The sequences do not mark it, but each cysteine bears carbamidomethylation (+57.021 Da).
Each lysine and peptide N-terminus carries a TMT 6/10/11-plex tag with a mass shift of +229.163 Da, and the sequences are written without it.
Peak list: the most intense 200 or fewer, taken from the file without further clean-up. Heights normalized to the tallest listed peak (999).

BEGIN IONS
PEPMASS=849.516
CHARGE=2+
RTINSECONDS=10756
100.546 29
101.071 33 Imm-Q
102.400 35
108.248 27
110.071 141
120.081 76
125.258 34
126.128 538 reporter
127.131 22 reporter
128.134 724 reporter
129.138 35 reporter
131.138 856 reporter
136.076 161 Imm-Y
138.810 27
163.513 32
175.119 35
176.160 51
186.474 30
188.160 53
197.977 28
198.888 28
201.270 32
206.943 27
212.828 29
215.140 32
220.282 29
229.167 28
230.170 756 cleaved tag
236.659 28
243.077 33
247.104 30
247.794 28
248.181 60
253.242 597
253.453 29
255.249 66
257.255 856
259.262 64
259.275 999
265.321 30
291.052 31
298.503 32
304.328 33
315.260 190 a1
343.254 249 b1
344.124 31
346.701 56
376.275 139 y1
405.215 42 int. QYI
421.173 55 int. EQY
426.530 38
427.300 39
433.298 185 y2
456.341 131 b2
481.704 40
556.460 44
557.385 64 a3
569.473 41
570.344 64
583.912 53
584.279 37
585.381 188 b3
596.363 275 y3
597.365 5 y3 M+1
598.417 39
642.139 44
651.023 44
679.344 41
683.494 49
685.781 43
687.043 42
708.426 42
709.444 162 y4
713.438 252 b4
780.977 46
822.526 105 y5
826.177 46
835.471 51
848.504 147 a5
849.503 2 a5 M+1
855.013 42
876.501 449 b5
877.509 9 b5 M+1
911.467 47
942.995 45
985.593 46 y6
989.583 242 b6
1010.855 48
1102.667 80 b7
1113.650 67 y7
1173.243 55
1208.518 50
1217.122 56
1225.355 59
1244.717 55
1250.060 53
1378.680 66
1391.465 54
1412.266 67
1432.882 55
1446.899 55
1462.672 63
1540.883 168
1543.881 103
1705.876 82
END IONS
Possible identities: {"ILEQYILYGK": "secure"}
Formula: C76[13C]8H134N14[15N]2O20 | Monoisotopic mass: 1697.0169 Da | Backbone bonds with an ion: 9 of 9 | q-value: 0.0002

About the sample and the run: The origin of the sample is Mytilus galloprovincialis. Conditions of this sample: run type: fraction series; material: gills; mixed conditions: control, solvent control (acetone) and TDCPP 10 µg/L at 7 and 28 days; extract: high pH reversed-phase peptide fraction; fraction: fraction 7. Digestion protease: trypsin. Instrument for these spectra: LTQ Orbitrap Elite.